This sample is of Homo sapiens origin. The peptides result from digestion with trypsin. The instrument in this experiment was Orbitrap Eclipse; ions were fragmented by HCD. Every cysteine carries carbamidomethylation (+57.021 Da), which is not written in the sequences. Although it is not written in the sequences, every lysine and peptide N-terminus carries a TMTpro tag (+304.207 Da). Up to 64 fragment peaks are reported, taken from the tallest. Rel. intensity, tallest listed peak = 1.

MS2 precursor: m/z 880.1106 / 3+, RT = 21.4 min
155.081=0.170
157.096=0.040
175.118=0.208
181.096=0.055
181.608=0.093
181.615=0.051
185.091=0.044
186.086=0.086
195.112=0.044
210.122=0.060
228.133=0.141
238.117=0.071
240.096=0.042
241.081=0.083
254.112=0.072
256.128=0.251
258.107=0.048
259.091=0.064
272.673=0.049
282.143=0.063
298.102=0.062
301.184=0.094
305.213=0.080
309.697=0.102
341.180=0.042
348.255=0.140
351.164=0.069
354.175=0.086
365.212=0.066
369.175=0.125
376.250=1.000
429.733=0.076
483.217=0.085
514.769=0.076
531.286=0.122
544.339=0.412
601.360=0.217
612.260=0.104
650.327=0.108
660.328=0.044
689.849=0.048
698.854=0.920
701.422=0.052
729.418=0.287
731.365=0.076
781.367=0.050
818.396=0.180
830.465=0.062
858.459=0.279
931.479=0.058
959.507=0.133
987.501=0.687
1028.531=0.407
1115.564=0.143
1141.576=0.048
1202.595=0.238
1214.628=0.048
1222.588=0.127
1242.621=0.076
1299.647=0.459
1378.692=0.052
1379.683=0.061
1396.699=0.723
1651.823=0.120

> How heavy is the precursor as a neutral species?
Taking the proton mass 1.00728 off the m/z and then multiplying by 3 gives 2637.310 Da.

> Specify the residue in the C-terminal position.
It is arginine (R).

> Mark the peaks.
m/z 175.118: y1
m/z 531.286: y4
m/z 660.328: y5
m/z 731.365: y6
m/z 818.396: y7
m/z 931.479: y8
m/z 1028.531: y9
m/z 514.769: y9++
m/z 1115.564: y10
m/z 1202.595: y11
m/z 1299.647: y12
m/z 650.327: y12++
m/z 1396.699: y13
m/z 698.854: y13++
m/z 1651.823: y16
m/z 376.250: b1
m/z 544.339: b3
m/z 601.360: b4
m/z 729.418: b5
m/z 858.459: b6
m/z 987.501: b7
m/z 1141.576: b9
m/z 1242.621: b10
m/z 1378.692: y13-H2O
m/z 1379.683: y13-NH3
m/z 689.849: y13-H2O++
m/z 348.255: a1
m/z 701.422: a5
m/z 830.465: a6
m/z 959.507: a7
m/z 1214.628: a10
m/z 155.081: internal PG
m/z 157.096: internal PS-CO
m/z 185.091: internal PS
m/z 186.086: internal GQ
m/z 195.112: internal PP
m/z 238.117: internal PGT-H2O
m/z 240.096: internal QE-H2O
m/z 241.081: internal EE-H2O
m/z 256.128: internal PGT
m/z 258.107: internal QE
m/z 259.091: internal EE
m/z 282.143: internal PPS
m/z 354.175: internal PAGQ
m/z 369.175: internal PPSS
m/z 483.217: internal PAGQE
m/z 612.260: internal PAGQEE
m/z 305.213: cleaved tag

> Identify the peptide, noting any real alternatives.
APAGQEEPGTPPSSPLSAEQLDR [firm]

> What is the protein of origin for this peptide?
Uracil-DNA glycosylase (UNG, P13051), residues 51 to 73.

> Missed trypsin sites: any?
Count: 0.

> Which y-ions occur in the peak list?
y1, y4, y5, y6, y7, y8, y9, y10, y11, y12, y13 and y16.

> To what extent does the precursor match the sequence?
-4.1 ppm, based on a calculated m/z of 880.1142.